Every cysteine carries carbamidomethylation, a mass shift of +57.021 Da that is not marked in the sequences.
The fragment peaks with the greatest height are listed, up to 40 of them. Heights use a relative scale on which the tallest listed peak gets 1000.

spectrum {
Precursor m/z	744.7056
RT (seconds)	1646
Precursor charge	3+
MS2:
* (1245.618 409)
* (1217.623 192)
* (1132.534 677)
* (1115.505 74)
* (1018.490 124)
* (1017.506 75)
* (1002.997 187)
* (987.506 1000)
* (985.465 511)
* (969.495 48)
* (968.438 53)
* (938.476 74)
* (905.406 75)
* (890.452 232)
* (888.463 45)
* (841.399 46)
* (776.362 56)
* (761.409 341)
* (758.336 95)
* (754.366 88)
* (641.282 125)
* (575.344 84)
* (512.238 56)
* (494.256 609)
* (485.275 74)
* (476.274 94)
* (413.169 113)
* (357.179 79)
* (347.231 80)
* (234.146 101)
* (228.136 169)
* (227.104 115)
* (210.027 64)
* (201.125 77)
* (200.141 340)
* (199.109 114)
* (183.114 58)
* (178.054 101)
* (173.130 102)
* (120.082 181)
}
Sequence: NLEIDREDFLPEGEVELSK (0.99)
PTMs: none | Monoisotopic mass: 2231.0958 Da | Matched intensity: 88% | Backbone bonds with an ion: 11 of 18 | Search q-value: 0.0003 | Measured neutral mass: 2231.095 Da
Fragment annotation:
- F immonium, 120.082
- LS-CO internal, 173.130
- LS-H2O internal, 183.114
- PE-CO internal, 199.109
- a2, 200.141
- LS internal, 201.125
- PE internal, 227.104
- b2, 228.136
- y2, 234.146
- y3, 347.231
- b3, 357.179
- PEGE internal, 413.169
- y4, 476.274
- y9(2+), 494.256
- PEGEV internal, 512.238
- y5, 575.344
- PEGEVE internal, 641.282
- y7, 761.409
- y8, 890.452
- y16(2+), 938.476
- b8-NH3, 968.438
- y9-H2O, 969.495
- b8, 985.465
- y9, 987.506
- y17(2+), 1002.997
- b9-NH3, 1115.505
- b9, 1132.534
- a10, 1217.623
- b10, 1245.618

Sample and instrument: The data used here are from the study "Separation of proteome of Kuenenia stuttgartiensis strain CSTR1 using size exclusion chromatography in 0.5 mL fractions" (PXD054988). The biological source of the sample is Candidatus Kuenenia stuttgartensis. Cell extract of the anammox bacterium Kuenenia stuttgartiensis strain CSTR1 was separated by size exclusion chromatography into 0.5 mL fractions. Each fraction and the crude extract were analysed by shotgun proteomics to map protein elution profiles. French press lysis, SEC (Superdex 200, 100 mM ammonium bicarbonate), GAPDH internal standard, DTT/IAA, trypsin digestion, C18 desalting, nano-LC-MS/MS on Orbitrap Fusion, 60 min gradient. Conditions of this sample: run type: fraction series; strain: CSTR1; material: cell extract; extract: size exclusion fraction F3 (0.5 mL); fraction: F3. The digest was prepared with trypsin. Run on Orbitrap Fusion, fragmented with HCD.